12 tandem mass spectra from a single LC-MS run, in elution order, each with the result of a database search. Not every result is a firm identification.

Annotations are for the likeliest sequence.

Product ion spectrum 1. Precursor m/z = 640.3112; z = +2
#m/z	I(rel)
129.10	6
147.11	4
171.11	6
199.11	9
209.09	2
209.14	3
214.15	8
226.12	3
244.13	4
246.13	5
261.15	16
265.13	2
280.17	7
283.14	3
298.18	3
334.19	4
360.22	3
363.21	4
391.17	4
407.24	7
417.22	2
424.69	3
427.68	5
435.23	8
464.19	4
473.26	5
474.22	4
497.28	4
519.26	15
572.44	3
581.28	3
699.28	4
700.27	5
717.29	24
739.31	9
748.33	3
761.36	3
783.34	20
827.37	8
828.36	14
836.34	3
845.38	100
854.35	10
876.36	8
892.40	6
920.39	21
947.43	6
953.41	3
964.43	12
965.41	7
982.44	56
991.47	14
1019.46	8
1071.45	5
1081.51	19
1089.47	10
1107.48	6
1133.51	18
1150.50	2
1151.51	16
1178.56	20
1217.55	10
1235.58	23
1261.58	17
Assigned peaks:
845.38	y7
982.44	y8
920.39	b8
1178.56	y10
783.34	b7
1081.51	y9
1133.51	b10
261.15	y2
828.36	y7-NH3
991.47	a9
964.43	y8-H2O
199.11	b2
435.23	b4
827.37	y7-H2O
1019.46	b9
280.17	b3-H2O
407.24	a4
965.41	y8-NH3
171.11	a2
129.10	y1-H2O
892.40	a8
699.28	internal PND[Cation:Na]HVN
147.11	y1
497.28	y4
334.19	internal PVH
244.13	y2-NH3
298.18	b3
360.22	y3
581.28	y10-NH3^2
748.33	y6
417.22	b4-H2O
Best hit: TPVHPNDHVNK plus a sodium ion in place of a proton (+21.982 Da), site not determined, probability 90%

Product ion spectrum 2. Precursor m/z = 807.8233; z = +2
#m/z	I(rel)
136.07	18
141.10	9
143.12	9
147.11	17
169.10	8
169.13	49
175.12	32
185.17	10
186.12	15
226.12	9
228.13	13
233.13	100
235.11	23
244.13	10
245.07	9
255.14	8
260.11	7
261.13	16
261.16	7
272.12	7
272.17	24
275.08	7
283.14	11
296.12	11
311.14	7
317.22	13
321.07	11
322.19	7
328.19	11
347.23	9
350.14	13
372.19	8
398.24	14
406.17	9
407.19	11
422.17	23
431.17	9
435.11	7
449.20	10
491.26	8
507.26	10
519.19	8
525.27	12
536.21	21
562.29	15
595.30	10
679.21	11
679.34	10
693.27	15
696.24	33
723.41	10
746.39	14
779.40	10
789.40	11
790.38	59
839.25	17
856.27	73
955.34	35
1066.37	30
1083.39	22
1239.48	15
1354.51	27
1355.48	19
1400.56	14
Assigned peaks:
233.13	a2
856.27	y6
955.34	y7
696.24	y5
1066.37	y8-NH3
1354.51	y11
422.17	y3
1083.39	y8
536.21	y4
839.25	y6-NH3
147.11	y1
261.13	b2
1239.48	y10
228.13	internal VQ
679.21	y5-NH3
321.07	internal C[Carbamidomethyl]C[Carbamidomethyl]
244.13	y2-H2O
519.19	y4-NH3
260.11	internal VC[Carbamidomethyl]
272.12	internal N[Deamidated]GV
275.08	internal C[Carbamidomethyl]N
Best hit: M[Oxidation]IN[Deamidated]GVQVC[Carbamidomethyl]C[Carbamidomethyl]NC[Carbamidomethyl]DK, probability 90%
Molecular formula: C61H103N19O24S4 | Backbone bonds with an ion: 9 of 12 | Order not fixed by the main ion series: M1-I2, G4-V5, C11-D12

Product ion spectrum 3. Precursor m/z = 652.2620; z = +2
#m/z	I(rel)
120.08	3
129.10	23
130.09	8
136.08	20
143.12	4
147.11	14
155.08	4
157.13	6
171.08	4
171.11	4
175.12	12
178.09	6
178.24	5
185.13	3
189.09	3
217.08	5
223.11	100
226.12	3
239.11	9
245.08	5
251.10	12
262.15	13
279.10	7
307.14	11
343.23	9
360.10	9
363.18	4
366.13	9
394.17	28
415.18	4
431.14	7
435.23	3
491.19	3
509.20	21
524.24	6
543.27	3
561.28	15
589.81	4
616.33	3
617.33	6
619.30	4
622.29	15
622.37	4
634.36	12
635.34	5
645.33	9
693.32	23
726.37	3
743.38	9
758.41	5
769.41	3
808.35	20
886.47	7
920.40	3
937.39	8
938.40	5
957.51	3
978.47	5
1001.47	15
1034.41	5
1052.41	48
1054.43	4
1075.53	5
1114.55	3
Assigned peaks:
223.11	a2
1052.41	y9
394.17	y3
693.32	y6
129.10	y1-H2O
509.20	y4
136.08	immonium Y
808.35	y7
622.29	y5
147.11	y1
251.10	b2
307.14	y2
360.10	internal DED
366.13	b3
937.39	y8
130.09	y1-NH3
279.10	internal YD
431.14	internal DEDA
157.13	internal AL-CO
217.08	internal DE-CO
1034.41	y9-H2O
245.08	internal DE
415.18	internal DALD
185.13	internal AL
491.19	y4-H2O
Best hit: SYDEDALDSC[Carbamidomethyl]K selected as M+1, probability 99%
Molecular formula: C52H79N13O24S | Backbone bonds with an ion: 9 of 10 | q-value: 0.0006 | Order not fixed by the main ion series: S1-Y2

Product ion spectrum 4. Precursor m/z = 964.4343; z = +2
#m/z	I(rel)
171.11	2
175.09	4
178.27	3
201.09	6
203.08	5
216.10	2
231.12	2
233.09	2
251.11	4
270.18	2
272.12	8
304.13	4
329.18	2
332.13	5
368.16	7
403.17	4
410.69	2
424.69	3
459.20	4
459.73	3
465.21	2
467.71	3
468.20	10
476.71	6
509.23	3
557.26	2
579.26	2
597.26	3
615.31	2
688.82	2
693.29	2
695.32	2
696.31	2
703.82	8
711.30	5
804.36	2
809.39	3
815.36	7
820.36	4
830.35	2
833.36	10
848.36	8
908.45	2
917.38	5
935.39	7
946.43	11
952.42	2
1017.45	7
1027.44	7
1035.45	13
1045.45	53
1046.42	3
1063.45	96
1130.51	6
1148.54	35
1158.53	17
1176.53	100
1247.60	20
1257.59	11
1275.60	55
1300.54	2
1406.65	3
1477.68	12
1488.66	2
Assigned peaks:
1176.53	b10
1063.45	b9
1275.60	b11
1045.45	b9-H2O
1148.54	a10
1158.53	b10-H2O
1035.45	a9
1477.68	b13
1257.59	b11-H2O
468.20	b8^2
703.82	b12^2
848.36	b7
272.12	internal AEA
935.39	b8
368.16	b3
201.09	internal AE
332.13	internal MAE
711.30	b6
917.38	b8-H2O
203.08	internal MA
820.36	a7
175.09	internal MA-CO
459.20	b8-H2O^2
403.17	internal MAEA
304.13	y3-H2O
251.11	y2
1046.42	b9-NH3
597.26	b5
1406.65	b12
695.32	b12-NH3^2
216.10	internal SQ
329.18	internal SQI
830.35	b7-H2O
693.29	b6-H2O
233.09	y2-H2O
231.12	internal VM
Best hit: TEHTQNHSQIVMAEAMT, probability 99%
Molecular formula: C78H126N24O29S2 | Backbone bonds with an ion: 11 of 16 | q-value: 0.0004 | Order not fixed by the main ion series: T1-H3, T4-Q5, E14-A15, M16-T17

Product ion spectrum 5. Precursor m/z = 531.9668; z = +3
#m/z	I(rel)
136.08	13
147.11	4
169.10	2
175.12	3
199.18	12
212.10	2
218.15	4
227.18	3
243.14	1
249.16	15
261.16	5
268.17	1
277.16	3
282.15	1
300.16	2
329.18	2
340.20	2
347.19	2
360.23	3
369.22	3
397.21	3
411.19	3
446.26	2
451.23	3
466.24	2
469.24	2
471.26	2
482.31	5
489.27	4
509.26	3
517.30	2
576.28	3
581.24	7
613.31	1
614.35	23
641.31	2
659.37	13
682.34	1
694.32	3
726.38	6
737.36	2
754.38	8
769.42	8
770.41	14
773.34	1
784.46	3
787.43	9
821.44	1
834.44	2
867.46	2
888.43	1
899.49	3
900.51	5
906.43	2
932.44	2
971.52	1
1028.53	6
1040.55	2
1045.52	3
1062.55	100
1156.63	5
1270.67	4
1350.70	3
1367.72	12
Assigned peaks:
614.35	y6
1367.72	y13
199.18	a2
1028.53	y10
1156.63	y11
218.15	y2
147.11	y1
1270.67	y12
227.18	b2
784.46	y8
899.49	y9
1350.70	y13-NH3
397.21	b7-NH3^2
517.30	y5
300.16	internal AVE
446.26	y4
347.19	y3
329.18	y3-H2O
469.24	internal PNKE
867.46	b8
340.20	internal PNK
268.17	internal GLP
282.15	internal AVE-H2O
Best hit: ILPNKEDGLPAVEAK, probability 99%
Molecular formula: C71H120N18O23 | Backbone bonds with an ion: 13 of 14 | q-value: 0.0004 | Order not fixed by the main ion series: none

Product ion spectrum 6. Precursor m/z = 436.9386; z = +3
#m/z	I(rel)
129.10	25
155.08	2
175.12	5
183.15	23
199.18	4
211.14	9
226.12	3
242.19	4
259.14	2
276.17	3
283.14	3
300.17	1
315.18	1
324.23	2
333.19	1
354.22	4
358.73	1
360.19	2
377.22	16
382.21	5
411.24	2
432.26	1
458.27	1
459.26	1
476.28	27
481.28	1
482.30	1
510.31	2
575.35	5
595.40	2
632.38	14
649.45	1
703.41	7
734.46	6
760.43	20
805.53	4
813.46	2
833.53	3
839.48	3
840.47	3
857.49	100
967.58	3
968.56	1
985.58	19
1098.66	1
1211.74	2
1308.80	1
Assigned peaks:
857.49	y9
476.28	y4
183.15	a2
760.43	y8
985.58	y10
377.22	y3
632.38	y6
211.14	b2
703.41	y7
734.46	b8
175.12	y1
382.21	internal PGAGV
575.35	y5
354.22	internal KPGA
805.53	a9
242.19	internal IK
840.47	y9-NH3
283.14	internal PGAG
226.12	internal PGA
833.53	b9
967.58	y10-H2O
839.48	y9-H2O
276.17	y2
259.14	y2-NH3
324.23	b3
155.08	internal PG
360.19	y3-NH3
481.28	internal PGAGVV
459.26	y4-NH3
968.56	y10-NH3
1308.80	parent
458.27	y4-H2O
358.73	b8-H2O^2
1098.66	y11
Best hit: PIIKPGAGVVTTR, probability 99%
Molecular formula: C59H105N17O16 | Backbone bonds with an ion: 11 of 12 | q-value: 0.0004 | Order not fixed by the main ion series: P1-I2

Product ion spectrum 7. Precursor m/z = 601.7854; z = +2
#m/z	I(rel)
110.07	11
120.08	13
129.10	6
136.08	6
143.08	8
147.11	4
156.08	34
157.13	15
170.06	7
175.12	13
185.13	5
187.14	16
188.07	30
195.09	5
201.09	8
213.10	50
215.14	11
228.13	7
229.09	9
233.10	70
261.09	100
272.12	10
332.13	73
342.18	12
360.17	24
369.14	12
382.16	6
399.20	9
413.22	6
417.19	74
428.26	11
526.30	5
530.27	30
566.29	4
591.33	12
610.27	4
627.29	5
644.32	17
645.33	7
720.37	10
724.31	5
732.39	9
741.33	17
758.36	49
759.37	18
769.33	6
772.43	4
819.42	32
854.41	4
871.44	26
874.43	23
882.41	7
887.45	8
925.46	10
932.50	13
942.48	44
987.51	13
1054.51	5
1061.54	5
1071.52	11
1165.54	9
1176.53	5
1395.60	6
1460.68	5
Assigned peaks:
261.09	b2
417.19	y4
332.13	b3
233.10	a2
213.10	y2
758.36	y7
942.48	y9
156.08	y1
530.27	y5
871.44	y8
360.17	y3
644.32	y6
741.33	y7-NH3
157.13	internal AI-CO
120.08	immonium F
342.18	internal INN
1071.52	y10
925.46	y9-NH3
229.09	internal NN
201.09	internal EA
228.13	internal IN
413.22	internal AINN
195.09	y2-H2O
627.29	y6-NH3
1054.51	y10-NH3
185.13	internal AI
854.41	y8-NH3
Best hit: MEAINNLGFGH, probability 99%
Molecular formula: C52H79N15O16S | Backbone bonds with an ion: 10 of 10 | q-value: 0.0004 | Order not fixed by the main ion series: none

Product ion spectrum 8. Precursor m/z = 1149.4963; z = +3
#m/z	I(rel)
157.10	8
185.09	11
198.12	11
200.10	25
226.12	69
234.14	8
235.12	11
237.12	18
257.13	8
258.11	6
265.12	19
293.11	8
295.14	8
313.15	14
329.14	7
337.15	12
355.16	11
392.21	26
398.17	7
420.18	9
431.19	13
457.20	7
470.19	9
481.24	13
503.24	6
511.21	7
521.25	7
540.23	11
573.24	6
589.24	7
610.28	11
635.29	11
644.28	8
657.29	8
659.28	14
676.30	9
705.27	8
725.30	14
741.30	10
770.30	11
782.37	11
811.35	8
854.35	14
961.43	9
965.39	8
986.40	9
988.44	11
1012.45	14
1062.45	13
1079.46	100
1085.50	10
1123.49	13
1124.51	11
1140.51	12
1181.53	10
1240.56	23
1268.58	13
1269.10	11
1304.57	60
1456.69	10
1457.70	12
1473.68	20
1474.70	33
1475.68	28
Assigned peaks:
1079.46	y9
1304.57	y11
854.35	y7
725.30	y6
1062.45	y9-NH3
481.24	y4
540.23	y9^2
1124.51	b10
610.28	y5
1181.53	b11
420.18	internal QYQ
961.43	b9
965.39	y8-NH3
644.28	y11-NH3^2
Best hit: VAGQYQQADYGM[Oxidation]YETYEQPQPQEDEGNYK selected as M+1, probability 90%
Molecular formula: C149H209N37O56S | Backbone bonds with an ion: 9 of 28 | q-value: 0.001 | Order not fixed by the main ion series: V1-D9, M12-Q18, P19-Q20, P21-Q22, G26-K29

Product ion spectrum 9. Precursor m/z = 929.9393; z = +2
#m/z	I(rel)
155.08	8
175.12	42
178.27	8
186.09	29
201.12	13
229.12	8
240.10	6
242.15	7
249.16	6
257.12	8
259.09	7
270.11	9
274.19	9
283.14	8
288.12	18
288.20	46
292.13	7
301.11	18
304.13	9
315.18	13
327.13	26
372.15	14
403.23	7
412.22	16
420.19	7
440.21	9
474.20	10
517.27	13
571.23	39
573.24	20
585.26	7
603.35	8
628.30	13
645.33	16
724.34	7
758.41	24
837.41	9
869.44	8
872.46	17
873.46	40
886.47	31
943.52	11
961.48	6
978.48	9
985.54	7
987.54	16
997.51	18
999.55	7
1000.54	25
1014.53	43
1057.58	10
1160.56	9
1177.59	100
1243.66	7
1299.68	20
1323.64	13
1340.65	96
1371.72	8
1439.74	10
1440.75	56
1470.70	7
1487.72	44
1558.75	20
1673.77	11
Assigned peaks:
1177.59	y9
1340.65	y10
1487.72	y11
1014.53	y8
175.12	y1
886.47	y7
186.09	b2
327.13	internal YY
758.41	y6
1558.75	y12
301.11	b3
997.51	y8-NH3
645.33	y5
372.15	b4
201.12	internal LD-CO
517.27	y4
1323.64	y10-NH3
628.30	y5-NH3
1673.77	y13
474.20	internal FYY
1160.56	y9-NH3
869.44	y7-NH3
229.12	internal LD
257.12	internal QQ
1470.70	y11-NH3
420.19	internal YQQ
242.15	internal QL
403.23	y3
292.13	internal YQ
Best hit: NAN[Deamidated]AFYYQQLQNLDR, probability 95%
Molecular formula: C82H119N23O27 | Backbone bonds with an ion: 12 of 14 | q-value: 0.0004 | Order not fixed by the main ion series: N1-A2, L13-D14

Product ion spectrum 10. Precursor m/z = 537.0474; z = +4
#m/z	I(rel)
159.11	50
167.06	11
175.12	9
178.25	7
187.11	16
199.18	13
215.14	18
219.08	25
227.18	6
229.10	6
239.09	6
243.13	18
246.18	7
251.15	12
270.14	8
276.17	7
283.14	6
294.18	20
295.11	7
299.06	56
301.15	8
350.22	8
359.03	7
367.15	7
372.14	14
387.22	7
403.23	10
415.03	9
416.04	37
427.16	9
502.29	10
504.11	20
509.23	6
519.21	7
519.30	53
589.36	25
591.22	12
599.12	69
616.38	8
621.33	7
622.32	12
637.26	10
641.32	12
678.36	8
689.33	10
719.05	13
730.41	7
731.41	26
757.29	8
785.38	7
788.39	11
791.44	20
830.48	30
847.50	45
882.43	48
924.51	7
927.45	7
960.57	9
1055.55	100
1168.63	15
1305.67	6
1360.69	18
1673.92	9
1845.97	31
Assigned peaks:
1055.55	y9
159.11	a2
1845.97	y17
187.11	b2
1168.63	y10
641.32	y5
788.39	y6
1673.92	y15
350.22	internal VIH
1305.67	y11
Best hit: SVIGN[Deamidated]GVVIHLPGLFDELHK, probability 65%; other, probability 35%

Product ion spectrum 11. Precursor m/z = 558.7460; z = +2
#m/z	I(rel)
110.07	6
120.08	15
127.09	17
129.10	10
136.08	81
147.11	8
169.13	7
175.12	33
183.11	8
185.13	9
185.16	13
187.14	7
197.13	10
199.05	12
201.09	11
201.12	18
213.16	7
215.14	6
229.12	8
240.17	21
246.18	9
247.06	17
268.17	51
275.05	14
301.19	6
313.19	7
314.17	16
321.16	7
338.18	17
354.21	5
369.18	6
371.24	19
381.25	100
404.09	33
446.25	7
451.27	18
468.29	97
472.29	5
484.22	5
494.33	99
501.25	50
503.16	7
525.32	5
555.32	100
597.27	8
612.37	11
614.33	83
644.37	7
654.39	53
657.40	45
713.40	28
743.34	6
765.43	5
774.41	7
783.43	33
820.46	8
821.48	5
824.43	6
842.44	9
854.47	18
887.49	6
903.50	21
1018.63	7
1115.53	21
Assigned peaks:
614.33	y4
136.08	immonium Y
501.25	y3
404.09	b3
175.12	y1
713.40	y5
247.06	a2
338.18	y2
275.05	b2
842.44	y6
321.16	y2-NH3
503.16	b4
824.43	y6-H2O
484.22	y3-NH3
Best hit: C[Pyro-carbamidomethyl]MEVLYYR, probability 75%; other, probability 25%

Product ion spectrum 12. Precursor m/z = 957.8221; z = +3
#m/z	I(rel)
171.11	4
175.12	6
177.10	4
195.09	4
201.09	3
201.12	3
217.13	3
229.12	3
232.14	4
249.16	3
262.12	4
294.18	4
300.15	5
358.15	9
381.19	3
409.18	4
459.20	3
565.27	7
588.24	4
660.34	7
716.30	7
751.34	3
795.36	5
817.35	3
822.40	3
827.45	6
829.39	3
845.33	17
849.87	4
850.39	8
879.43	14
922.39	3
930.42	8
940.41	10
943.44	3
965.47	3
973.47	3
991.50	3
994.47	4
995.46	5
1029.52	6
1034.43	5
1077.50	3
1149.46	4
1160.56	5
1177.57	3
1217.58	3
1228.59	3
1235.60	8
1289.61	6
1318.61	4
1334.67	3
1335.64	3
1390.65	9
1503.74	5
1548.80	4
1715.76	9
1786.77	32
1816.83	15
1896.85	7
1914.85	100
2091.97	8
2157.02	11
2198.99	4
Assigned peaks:
879.43	y8
1235.60	y11
175.12	y1
994.47	y9
262.12	b3
1548.80	y14
409.18	b4
177.10	a2
232.14	y2
381.19	a4
1334.67	y12
Best hit: GFGFVTFADPANVTLVLQN[Deamidated]GPHQLDGR, probability 90%
Molecular formula: C130H195N35O39 | Backbone bonds with an ion: 9 of 26 | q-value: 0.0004 | Order not fixed by the main ion series: G1-G3, V5-V13, T14-L15, L17-Q18, G20-D25

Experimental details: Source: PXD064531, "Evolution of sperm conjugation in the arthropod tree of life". Spermatostyles microdissected from seminal vesicles, sperm removed, solubilised in Laemmli buffer, separated by SDS-PAGE into 4 slices, in-gel trypsin digestion; nanoLC C18 90 min gradient on Orbitrap Fusion Lumos, data-dependent top-20 CID MS/MS. Digest: trypsin. Instrument: Orbitrap Fusion Lumos.